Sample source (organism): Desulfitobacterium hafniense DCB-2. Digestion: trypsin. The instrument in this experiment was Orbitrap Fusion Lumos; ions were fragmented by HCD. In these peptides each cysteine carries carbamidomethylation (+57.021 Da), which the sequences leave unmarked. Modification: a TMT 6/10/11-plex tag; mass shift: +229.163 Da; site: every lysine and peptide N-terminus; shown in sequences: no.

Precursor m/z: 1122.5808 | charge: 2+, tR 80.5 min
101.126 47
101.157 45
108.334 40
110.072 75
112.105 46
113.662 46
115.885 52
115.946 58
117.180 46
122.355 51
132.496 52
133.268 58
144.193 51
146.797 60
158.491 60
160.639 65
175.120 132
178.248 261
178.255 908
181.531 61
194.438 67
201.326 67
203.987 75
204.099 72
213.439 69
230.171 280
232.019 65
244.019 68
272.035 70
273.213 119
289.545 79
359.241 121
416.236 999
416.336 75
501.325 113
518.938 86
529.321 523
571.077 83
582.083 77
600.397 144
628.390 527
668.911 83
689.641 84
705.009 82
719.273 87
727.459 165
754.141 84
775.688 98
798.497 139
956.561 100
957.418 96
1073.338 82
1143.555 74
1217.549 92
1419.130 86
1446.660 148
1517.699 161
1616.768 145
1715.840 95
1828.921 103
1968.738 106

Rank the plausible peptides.
ADIVVASAAYGENHEEIAR
P(correct): 0.99

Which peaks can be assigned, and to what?
110.072 is imm(H); 175.120 is y1; 230.171 is intact tag; 273.213 is a1; 359.241 is y3; 416.236 is b2; 501.325 is a3; 529.321 is b3; 600.397 is a4; 628.390 is b4; 727.459 is b5; 798.497 is b6; 956.561 is b8; 1217.549 is y10; 1446.660 is y13; 1517.699 is y14; 1616.768 is y15; 1715.840 is y16; 1828.921 is y17

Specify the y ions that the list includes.
y1, y3, y10, y13, y14, y15, y16 and y17.